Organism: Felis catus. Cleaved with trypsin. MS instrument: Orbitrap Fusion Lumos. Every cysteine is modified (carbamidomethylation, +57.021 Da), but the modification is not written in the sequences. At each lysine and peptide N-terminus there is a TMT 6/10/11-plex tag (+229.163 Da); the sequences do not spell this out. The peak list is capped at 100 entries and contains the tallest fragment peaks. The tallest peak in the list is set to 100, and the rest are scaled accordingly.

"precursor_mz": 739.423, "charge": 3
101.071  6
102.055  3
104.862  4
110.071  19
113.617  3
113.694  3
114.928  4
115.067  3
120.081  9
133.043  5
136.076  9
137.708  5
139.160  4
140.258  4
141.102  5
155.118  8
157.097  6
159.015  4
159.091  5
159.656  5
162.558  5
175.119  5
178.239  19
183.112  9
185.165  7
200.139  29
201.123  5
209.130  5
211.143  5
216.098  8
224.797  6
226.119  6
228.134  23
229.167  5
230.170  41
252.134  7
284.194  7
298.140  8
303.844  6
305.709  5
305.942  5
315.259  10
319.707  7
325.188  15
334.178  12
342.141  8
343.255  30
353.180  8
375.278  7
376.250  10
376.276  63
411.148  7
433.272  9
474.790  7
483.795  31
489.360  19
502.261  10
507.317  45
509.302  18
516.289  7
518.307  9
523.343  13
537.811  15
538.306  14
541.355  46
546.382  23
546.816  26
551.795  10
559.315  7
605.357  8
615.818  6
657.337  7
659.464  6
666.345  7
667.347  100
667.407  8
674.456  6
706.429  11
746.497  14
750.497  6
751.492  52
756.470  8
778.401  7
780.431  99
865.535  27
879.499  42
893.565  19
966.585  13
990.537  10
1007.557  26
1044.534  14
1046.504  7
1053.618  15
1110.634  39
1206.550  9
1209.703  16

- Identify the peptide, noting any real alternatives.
  1. IPTPLNTSGVQVICMK, very high, 99%

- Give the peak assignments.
  101.071 is immonium Q, 133.043 is immonium C(cam), 157.097 is internal GV, 200.139 is internal LN-CO, 211.143 is internal PL, 216.098 is internal NT, 228.134 is internal LN, 230.170 is intact tag, 315.259 is a1, 325.188 is internal PLN, 334.178 is y3(2+), 343.255 is b1, 376.276 is y1, 507.317 is y2, 523.343 is b3-H2O, 541.355 is b3, 667.347 is y3, 751.492 is b5, 780.431 is y4, 865.535 is b6, 879.499 is y5, 966.585 is b7, 990.537 is y6-NH3, 1007.557 is y6, 1053.618 is b8, 1110.634 is b9, 1209.703 is b10

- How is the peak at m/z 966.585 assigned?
  mz=966.585; ion=b7; description=the first 7 residues (IPTPLNT), charge 1+

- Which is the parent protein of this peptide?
  AP-2 complex subunit mu (AP2M1, A0ABI7Z592), residues 326 to 341.

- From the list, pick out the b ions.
  b1, b3, b5, b6, b7, b8, b9 and b10.